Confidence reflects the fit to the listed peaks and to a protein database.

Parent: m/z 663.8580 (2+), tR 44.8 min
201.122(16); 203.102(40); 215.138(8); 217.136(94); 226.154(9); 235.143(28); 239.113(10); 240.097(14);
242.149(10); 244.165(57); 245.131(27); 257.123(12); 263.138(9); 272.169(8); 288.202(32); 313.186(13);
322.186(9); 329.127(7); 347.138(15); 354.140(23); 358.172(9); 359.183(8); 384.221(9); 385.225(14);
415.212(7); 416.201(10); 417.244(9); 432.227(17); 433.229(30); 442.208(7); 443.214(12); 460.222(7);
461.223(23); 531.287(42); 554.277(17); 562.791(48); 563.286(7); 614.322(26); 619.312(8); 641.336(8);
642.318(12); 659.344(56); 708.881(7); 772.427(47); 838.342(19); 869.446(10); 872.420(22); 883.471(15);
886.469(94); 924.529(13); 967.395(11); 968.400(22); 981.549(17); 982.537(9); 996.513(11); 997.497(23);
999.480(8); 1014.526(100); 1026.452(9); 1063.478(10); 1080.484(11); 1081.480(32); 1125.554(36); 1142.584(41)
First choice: ALQQNLQNELR [99%]
Chemical formula: C55H95N19O19
Matched intensity: 44%
Backbone bonds with an ion: 8 of 10
Observed mass: 1325.701 Da
Specificity: one end was not made by the enzyme
Peaks accounted for:
288.202 y2 +LR
417.244 y3 +E
531.287 y4 +N
659.344 y5 +Q
772.427 y6 +L
886.469 y7 +N
1014.526 y8 +Q
1142.584 y9 +Q
313.186 b3 +ALQ
641.336 y5-H2O
642.318 y5-NH3
869.446 y7-NH3
996.513 y8-H2O
997.497 y8-NH3
1125.554 y9-NH3
562.791 y9-H2O 2+
563.286 y9-NH3 2+
242.149 LQ internal
257.123 QQ internal

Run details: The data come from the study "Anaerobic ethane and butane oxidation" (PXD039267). Sample details: organism: enrichment culture dominated by Candidatus Alkanivorans nitratireducens; material: enrichment culture cells; treatment: butane and nitrate; time: Phase 1 (nitrate reduction); setting: anaerobic bioreactor. Proteins were digested with trypsin. MS/MS on Q Exactive, fragmentation by HCD.